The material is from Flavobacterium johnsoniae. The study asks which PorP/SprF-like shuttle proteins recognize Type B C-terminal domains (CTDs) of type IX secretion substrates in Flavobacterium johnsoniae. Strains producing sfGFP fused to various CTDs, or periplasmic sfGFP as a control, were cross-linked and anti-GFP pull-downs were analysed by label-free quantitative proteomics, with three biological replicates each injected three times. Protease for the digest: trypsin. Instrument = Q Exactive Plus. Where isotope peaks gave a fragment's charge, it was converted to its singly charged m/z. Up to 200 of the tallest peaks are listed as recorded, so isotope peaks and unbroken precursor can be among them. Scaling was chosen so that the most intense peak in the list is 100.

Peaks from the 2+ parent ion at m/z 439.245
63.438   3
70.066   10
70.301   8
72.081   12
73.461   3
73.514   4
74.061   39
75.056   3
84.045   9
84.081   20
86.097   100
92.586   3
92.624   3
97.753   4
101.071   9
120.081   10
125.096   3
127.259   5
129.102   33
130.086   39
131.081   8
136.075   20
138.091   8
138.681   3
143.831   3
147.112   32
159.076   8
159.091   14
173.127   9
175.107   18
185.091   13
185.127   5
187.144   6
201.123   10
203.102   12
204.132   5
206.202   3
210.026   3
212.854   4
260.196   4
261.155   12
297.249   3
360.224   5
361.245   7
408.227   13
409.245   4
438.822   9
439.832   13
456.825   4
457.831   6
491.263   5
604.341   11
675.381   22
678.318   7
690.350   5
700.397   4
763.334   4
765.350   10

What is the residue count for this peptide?
Peptide length = 8 residues.

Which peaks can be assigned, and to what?
| m/z | ion |
|---|---|
| 147.112 | y(1) +K |
| 261.155 | y(2) +N |
| 360.224 | y(3) +V |
| 491.263 | y(4) +M |
| 604.341 | y(5) +L |
| 675.381 | y(6) +A |
| 203.102 | b(2) +TT |
| 129.102 | y(1)-H2O |
| 130.086 | y(1)-NH3 |
| 185.091 | b(2)-H2O |
| 74.061 | a(1) |
| 175.107 | a(2) |
| 185.127 | internal AL |
| 72.081 | imm. V |
| 84.081 | imm. K-NH3 |
| 86.097 | imm. L/I |

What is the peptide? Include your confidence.
TTALMVNK
Match confidence: very strong, 99%
Also possible: none

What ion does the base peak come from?
You are looking at imm. L/I at m/z 86.097, which corresponds to the immonium ion of leucine or isoleucine.

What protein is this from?
Aminopeptidase (SAMN05444388_101787, A0A1M6Q3V5), residues 378 to 385 (not unique: other genes encoding it, 1).